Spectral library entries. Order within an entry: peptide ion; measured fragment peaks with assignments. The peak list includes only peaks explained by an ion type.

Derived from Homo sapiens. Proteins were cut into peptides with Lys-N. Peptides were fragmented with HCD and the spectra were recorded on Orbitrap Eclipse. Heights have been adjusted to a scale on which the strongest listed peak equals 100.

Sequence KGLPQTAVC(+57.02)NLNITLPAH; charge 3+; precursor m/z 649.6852
133.043	19	immonium C(cam)
141.103	25	b(3)-H2O^2
156.077	50	y(1)
169.097	15	b(2)-NH3
171.112	11	int. GL
186.123	9	b(2)
200.139	16	int. NL-CO
228.135	10	int. NL
275.082	10	int. C(+57.02)N
299.206	15	b(3)
324.167	100	y(3)
339.699	14	b(7)-H2O^2
437.252	16	y(4)
538.295	39	y(5)
591.816	15	b(11)^2
625.365	7	b(6)
651.383	17	y(6)
696.403	35	b(7)
765.425	84	y(7)
795.468	39	b(8)
955.505	12	b(9)
1069.546	38	b(10)
Match probability: 0.99

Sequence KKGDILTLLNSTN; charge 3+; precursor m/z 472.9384
129.102	21	b(2)^2
133.060	100	y(1)
187.143	8	int. LT-CO
199.181	12	int. IL-CO
215.139	15	int. LT
216.097	7	y(2)-H2O
227.175	7	int. IL
234.108	12	y(2)
369.729	6	b(7)-H2O^2
378.731	7	b(7)^2
429.246	5	b(4)
542.329	21	b(5)
655.418	12	b(6)
738.456	7	b(7)-H2O
739.442	7	b(7)-NH3
756.459	19	b(7)
869.547	22	b(8)
982.624	12	b(9)
Match probability: 0.99

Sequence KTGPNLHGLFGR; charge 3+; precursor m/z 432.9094
120.080	8	immonium F
127.086	3	int. GP-CO
129.113	3	immonium R
155.081	3	int. GP
158.092	3	y(1)-NH3
159.077	3	int. TG
175.120	8	y(1)
195.088	3	int. HG
212.102	13	int. PN
232.140	5	y(2)
269.124	8	int. GPN
325.189	4	int. PNL
343.688	20	y(6)^2
370.172	3	int. TGPN
379.206	13	y(3)
382.208	5	int. GPNL
400.232	6	y(7)^2
403.223	3	b(8)^2
426.907	3	parent-H2O^3
427.238	8	parent-NH3^3
457.254	4	y(8)^2
481.241	5	b(5)-NH3
492.287	11	y(4)
497.264	3	y(9)-NH3^2
498.268	5	b(5)
505.778	30	y(9)^2
519.265	5	int. PNLHG
525.772	8	y(10)-NH3^2
534.289	45	y(10)^2
549.312	100	y(5)
575.807	9	y(11)-H2O^2
576.299	12	y(11)-NH3^2
583.351	3	a(6)
584.812	43	y(11)^2
593.336	3	b(6)-H2O
594.325	6	b(6)-NH3
611.349	8	b(6)
669.350	4	y(6)-NH3
686.370	74	y(6)
799.455	15	y(7)
913.497	15	y(8)
1010.551	5	y(9)
Match probability: 0.99